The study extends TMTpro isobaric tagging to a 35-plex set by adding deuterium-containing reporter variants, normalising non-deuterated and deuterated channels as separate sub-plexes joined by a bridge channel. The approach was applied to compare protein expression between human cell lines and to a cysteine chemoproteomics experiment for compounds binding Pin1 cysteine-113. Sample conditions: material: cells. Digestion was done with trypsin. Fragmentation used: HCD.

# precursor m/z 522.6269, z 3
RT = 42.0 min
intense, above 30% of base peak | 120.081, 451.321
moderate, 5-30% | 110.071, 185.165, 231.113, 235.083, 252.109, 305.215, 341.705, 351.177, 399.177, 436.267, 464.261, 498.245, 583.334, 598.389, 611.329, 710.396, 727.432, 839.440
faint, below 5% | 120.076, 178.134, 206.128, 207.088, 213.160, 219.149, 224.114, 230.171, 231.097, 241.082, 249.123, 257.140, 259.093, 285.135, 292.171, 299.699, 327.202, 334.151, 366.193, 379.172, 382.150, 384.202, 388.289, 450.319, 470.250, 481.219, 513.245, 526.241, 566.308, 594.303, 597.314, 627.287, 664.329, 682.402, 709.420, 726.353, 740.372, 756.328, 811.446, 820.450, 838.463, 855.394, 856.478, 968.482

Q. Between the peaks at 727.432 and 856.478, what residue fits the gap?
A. The peaks are 129.046 apart, matching glutamate (E) with residue mass 129.043.

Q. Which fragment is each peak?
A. y1 +K(+304.21) 451.321, y2 +F 598.389, y2 2+ 299.699, y3 +E 727.432, y4 +E 856.478, b2 +LV 213.160, b3 +N 327.202, b4 +H 464.261, b5 +F 611.329, b6 +V 710.396, b7 +E 839.440, b8 +E 968.482, y3-H2O 709.420, y4-H2O 838.463, b5-NH3 594.303, a2 185.165, a4 436.267, a5 583.334, a6 682.402, a7 811.446, int(NH-CO) 224.114, int(EE-CO) 231.097, int(EE-H2O) 241.082, int(NH) 252.109, int(HF-CO) 257.140, int(EE) 259.093, int(HF) 285.135, int(VNH) 351.177, int(HFV) 384.202, int(NHF) 399.177, int(VNHF) 498.245, int(HFVE) 513.245, Imm-H 110.071, Imm-F 120.081, tag ion 305.215

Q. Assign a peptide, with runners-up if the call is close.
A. LVNHFVEEFK(+304.21) [high]

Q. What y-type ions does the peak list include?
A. y1, y2, y3 and y4.